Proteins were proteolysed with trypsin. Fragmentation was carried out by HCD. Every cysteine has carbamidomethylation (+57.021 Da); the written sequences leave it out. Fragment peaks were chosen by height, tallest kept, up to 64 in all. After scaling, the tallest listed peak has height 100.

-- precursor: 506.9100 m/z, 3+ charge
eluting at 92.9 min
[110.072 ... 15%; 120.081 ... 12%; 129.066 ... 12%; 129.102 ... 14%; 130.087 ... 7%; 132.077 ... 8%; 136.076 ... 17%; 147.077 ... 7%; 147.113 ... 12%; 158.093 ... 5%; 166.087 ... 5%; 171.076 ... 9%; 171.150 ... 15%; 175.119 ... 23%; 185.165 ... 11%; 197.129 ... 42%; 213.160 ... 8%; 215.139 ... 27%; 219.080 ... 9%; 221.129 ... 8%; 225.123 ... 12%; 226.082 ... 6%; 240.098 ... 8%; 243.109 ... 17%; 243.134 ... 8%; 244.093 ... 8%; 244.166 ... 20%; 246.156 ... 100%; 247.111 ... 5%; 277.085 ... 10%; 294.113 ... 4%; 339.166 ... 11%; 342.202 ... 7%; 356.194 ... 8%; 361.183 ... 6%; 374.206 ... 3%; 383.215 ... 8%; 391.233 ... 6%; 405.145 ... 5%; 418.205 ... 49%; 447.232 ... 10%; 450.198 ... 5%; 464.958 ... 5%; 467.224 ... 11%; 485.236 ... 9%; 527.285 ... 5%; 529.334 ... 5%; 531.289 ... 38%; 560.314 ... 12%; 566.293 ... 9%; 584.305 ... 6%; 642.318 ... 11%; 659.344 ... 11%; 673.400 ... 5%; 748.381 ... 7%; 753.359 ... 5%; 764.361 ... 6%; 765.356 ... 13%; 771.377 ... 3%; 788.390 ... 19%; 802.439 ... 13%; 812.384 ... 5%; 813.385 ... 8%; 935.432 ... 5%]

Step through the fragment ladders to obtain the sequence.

For precursor m/z 506.9100 and charge 3+: neutral mass 1517.708 Da.

Reading from the C-terminal end, the y series starts at water plus a proton (19.018):
y1 175.119: +156.101 = R
y2 246.156: +71.037 = A
y3 361.183: +115.027 = D
y4 418.205: +57.022 = G
y5 531.289: +113.084 = L/I
y6 659.344: +128.055 = Q
y7 788.390: +129.046 = E
y8 935.432: +147.042 = M(+15.99)
The last y ion falls 583.28 short of MH+, which corresponds to residues not identified by this step

b series, N-terminal end first, starting from the mass of a proton (1.007):
b2 243.134: +242.127 = a gap that could be E + L/I, or K + N
b4 485.236: +242.102 = a gap that could be N + Q
b5 584.305: +99.069 = V

These steps get as far as {242.127}{242.102}VM[Oxidation]EQLGDAR, leaving the gaps open. Read L as L or I.

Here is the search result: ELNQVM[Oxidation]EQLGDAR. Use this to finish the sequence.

242.127 Da is EL, whose residues add up to 242.127.
242.102 Da is NQ, whose residues add up to 242.102.
Total: 1517.714 Da calculated, 1517.708 Da from the precursor.

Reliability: high, 90%
Explained peaks: 246.156 is y2; 418.205 is y4; 531.289 is y5; 215.139 is a2; 175.119 is y1; 788.390 is y7; 243.109 is internal NQ; 225.123 is b2-H2O; 659.344 is y6; 467.224 is b4-H2O; 339.166 is b3-H2O; 642.318 is y6-NH3; 277.085 is internal M[Oxidation]E; 485.236 is b4; 566.293 is b5-H2O; 243.134 is b2; 244.093 is internal GDA; 356.194 is internal LNQ; 584.305 is b5; 361.183 is y3; 935.432 is y8; 158.093 is y1-NH3; 247.111 is internal VM[Oxidation]; 405.145 is internal M[Oxidation]EQ